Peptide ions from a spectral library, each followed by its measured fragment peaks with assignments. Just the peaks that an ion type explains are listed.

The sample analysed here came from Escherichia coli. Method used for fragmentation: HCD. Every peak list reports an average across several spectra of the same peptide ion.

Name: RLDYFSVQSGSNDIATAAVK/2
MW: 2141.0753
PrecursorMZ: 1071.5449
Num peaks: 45
147.113 76 y1
228.170 11 y2-H2O
246.181 83 y2
270.192 11 b2
317.218 72 y3
343.198 6 TAAV internal
374.130 9 GSND internal
385.219 100 b3
388.255 52 y4
489.303 56 y5
548.282 19 b4
560.340 46 y6
673.424 43 y7
695.351 40 b5
735.336 24 b13²⁺
782.383 21 b6
791.878 9 b14²⁺
827.397 8 b15²⁺
853.456 10 a7
868.915 12 b16-H2O²⁺
877.920 5 b16²⁺
881.451 68 b7
904.433 10 b17-H2O²⁺
1009.509 72 b8
1046.546 6 y11
1062.539 15 precursor-H2O²⁺
1063.036 22 precursor-NH3²⁺
1096.541 27 b9
1133.579 13 y12
1153.562 12 b10
1240.596 11 b11
1261.636 8 y13
1354.637 11 b12
1469.663 97 b13
1582.747 35 b14
1625.787 11 a15
1653.785 40 b15
1754.830 14 b16
1757.866 19 y17
1797.876 9 a17
1825.871 22 b17
1868.912 11 a18
1896.909 39 b18
1967.977 8 y19-H2O
1995.980 19 b19
How sure: firm

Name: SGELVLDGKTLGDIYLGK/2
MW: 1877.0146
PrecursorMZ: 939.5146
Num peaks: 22
129.103 100 y1-H2O
136.076 91 Imm-Y
147.113 36 y1
186.124 22 y2-H2O
204.135 77 y2
274.104 97 b3
300.157 19 GEL internal
317.219 44 y3
359.195 16 a4
387.189 100 b4
392.182 30 DIY internal
458.262 18 a5
468.245 18 b5-H2O
480.284 35 y4
486.259 61 b5
581.337 26 b6-H2O
593.365 22 y5
979.545 30 y9
1164.679 33 y11
1279.699 38 y12
1280.682 27 y12+i
1392.775 47 y13
How sure: firm